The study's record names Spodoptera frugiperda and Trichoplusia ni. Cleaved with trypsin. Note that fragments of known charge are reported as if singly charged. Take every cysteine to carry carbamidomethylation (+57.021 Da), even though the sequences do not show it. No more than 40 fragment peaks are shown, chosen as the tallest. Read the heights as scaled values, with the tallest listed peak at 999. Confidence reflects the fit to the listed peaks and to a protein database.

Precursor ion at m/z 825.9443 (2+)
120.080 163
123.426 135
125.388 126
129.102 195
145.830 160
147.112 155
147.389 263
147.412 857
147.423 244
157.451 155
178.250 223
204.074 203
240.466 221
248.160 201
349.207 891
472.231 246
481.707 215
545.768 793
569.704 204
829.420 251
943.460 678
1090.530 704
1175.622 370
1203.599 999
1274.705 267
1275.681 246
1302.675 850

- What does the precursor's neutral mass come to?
  It comes to 1649.874 Da, via (m/z − 1.00728) × 2.

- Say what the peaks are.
  1203.60: b10, 349.21: y3, 1302.68: b11, 545.77: b9²⁺, 1090.53: b9, 943.46: b8, 1175.62: a10, 829.42: b7, 472.23: b8²⁺, 248.16: y2, 129.10: y1-H2O, 120.08: imm. F, 147.11: y1

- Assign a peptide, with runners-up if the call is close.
  IRSEQTNNFIVTTK
Confidence: near certain, 99%

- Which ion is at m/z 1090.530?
  It is b9 at m/z 1090.530: the first 9 residues (IRSEQTNNF), charge 1+.

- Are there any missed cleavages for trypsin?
  Missed cleavages: 1; C-terminal to R2.

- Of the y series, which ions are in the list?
  y1, y2 and y3.

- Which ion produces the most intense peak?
  The peak at m/z 1203.599 is b10: the first 10 residues (IRSEQTNNFI), charge 1+.